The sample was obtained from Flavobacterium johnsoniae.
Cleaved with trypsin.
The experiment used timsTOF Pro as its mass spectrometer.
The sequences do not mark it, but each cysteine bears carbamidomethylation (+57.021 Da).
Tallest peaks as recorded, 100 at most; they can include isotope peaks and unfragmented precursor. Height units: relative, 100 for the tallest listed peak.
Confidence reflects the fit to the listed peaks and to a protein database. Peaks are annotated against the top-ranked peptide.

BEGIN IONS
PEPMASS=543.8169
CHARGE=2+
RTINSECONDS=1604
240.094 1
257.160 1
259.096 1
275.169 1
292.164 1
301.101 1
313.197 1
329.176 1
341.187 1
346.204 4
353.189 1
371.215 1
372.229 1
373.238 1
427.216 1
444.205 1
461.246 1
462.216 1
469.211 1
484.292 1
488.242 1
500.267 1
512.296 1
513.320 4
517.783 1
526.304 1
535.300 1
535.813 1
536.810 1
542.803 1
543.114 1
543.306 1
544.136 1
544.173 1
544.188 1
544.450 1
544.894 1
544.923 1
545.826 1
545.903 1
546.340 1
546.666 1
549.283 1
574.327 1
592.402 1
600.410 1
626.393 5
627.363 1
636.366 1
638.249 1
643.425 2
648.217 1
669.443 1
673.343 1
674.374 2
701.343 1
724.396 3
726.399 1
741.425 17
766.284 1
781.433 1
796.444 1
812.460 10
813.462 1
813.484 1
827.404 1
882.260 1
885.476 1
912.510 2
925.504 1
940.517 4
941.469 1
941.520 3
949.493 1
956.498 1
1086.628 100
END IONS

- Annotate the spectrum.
  257.160 → b5++
275.169 → y2
313.197 → b3
329.176 → y3-NH3
346.204 → y3
371.215 → b7++
444.205 → y4-NH3
513.320 → b5
535.300 → prec-NH3++
574.327 → y5
626.393 → b6
724.396 → b7-NH3
741.425 → b7
812.460 → b8
813.462 → b8 M+1
912.510 → y9-H2O
940.517 → b9
941.520 → b9 M+1
1086.628 → prec

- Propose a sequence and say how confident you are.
  - RGVSLLDAQK	confident

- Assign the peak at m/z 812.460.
  The ion observed at m/z 812.460 is b8. It represents the first 8 residues (RGVSLLDA), charge 1+.

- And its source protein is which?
  Allosteric NADP-dependent malic enzyme (SAMN05444388_101263, A0A1M5G5Q8), residues 519 to 528; the same sequence is also encoded elsewhere (other genes: 1).

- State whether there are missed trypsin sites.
  1 (after R1).